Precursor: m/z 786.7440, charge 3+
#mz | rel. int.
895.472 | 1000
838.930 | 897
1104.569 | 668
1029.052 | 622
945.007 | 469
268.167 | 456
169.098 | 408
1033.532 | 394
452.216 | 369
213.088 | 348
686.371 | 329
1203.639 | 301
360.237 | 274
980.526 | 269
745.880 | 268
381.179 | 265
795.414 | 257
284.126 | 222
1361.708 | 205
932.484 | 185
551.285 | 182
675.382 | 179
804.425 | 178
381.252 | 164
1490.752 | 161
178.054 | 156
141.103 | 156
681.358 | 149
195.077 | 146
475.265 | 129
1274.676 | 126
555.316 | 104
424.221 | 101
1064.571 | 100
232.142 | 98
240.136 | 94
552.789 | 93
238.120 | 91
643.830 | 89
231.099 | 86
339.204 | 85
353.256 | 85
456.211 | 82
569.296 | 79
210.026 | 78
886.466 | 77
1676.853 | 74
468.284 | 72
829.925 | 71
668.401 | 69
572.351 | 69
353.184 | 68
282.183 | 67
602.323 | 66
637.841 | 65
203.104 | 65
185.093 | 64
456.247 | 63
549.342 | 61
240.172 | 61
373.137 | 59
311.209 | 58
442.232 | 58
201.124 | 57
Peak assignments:
232.142 y2 +GR
360.237 y3 +K
475.265 y4 +D
675.382 y6 +SI
804.425 y7 +E
932.484 y8 +Q
1033.532 y9 +T
1104.569 y10 +A
552.789 y10++
1203.639 y11 +V
602.323 y11++
1274.676 y12 +A
637.841 y12++
1361.708 y13 +S
681.358 y13++
1490.752 y14 +E
745.880 y14++
795.414 y15++ +V
1676.853 y16 +S
838.930 y16++
895.472 y17++ +L
945.007 y18++ +V
980.526 y19++ +A
1029.052 y20++ +P
686.371 y20+++
1064.571 y21++ +A
231.099 b2 +ET
569.296 b6
829.925 y16-H2O++
886.466 y17-H2O++
213.088 b2-H2O
284.126 b3-H2O
381.179 b4-H2O
452.216 b5-H2O
551.285 b6-H2O
203.104 a2
141.103 int AP-CO
169.098 int AP
201.124 int LS
240.136 int APA
268.167 int PAV
339.204 int APAV
381.252 int PAVL
468.284 int PAVLS
Top hit: ETAPAVLSVESAVATQESIDKGR, 0.99
Modifications: none | Monoisotopic mass: 2357.2074 Da | Precursor mass error: +1.2 ppm | Share of listed intensity explained: 87% | Bonds covered: 19 of 22 | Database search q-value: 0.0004 | Neutral mass: 2357.210 Da | Stretches of unproven order: E1-T2, S18-I19, G22-R23

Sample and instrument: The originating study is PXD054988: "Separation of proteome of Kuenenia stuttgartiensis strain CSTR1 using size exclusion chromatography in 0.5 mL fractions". Sample from Candidatus Kuenenia stuttgartensis. Recorded for this sample: run type: fraction series; strain: CSTR1; material: cell extract; extract: size exclusion fraction F4 (0.5 mL); fraction: F4. Cleavage enzyme: trypsin. Fragment spectra were generated by HCD and measured on Orbitrap Fusion.